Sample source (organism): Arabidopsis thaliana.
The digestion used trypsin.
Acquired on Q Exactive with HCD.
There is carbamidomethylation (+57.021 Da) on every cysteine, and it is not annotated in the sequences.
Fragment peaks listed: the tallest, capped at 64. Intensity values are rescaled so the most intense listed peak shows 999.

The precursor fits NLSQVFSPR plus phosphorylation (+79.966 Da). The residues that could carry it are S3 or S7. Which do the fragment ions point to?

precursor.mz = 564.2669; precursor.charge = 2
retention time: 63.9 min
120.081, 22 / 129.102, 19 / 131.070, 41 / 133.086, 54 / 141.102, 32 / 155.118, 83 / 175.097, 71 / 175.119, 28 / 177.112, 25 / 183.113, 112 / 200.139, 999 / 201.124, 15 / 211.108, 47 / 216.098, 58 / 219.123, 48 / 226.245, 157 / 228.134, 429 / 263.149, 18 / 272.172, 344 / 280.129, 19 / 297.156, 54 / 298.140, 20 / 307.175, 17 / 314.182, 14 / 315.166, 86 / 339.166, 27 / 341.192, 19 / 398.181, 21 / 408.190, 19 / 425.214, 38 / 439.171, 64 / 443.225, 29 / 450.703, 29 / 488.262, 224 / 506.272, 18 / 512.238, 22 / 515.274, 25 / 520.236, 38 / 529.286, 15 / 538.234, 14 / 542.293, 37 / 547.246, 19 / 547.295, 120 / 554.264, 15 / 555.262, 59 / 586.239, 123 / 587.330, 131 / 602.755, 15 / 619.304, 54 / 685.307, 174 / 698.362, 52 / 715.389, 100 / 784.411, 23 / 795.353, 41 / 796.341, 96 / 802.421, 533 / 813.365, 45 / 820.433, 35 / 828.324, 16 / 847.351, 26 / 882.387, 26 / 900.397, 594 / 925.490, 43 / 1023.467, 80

The modification is located at S7, i.e. NLSQVFS(ph)PR. Judged by b3 at 315.166, y4 at 586.239 and y5 at 685.307, the fit is to S7 and not to S3.

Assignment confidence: 0.99
Annotated peaks:
120.081,imm F
175.119,y1
183.113,int LS-H2O
200.139,a2
201.124,int LS
211.108,b2-NH3
216.098,int SQ
228.134,b2
272.172,y2
297.156,b3-H2O
298.140,b3-NH3
315.166,b3
341.192,y3-H3PO4
398.181,y6-H2O 2+
425.214,b4-H2O
439.171,y3
443.225,b4
450.703,y7 2+
488.262,y4-H3PO4
515.274,p-H3PO4 2+
542.293,b5
555.262,p-H2O 2+
586.239,y4
587.330,y5-H3PO4
685.307,y5
715.389,y6-H3PO4
795.353,y6-H2O
796.341,y6-NH3
802.421,y7-H3PO4
813.365,y6
882.387,y7-H2O
900.397,y7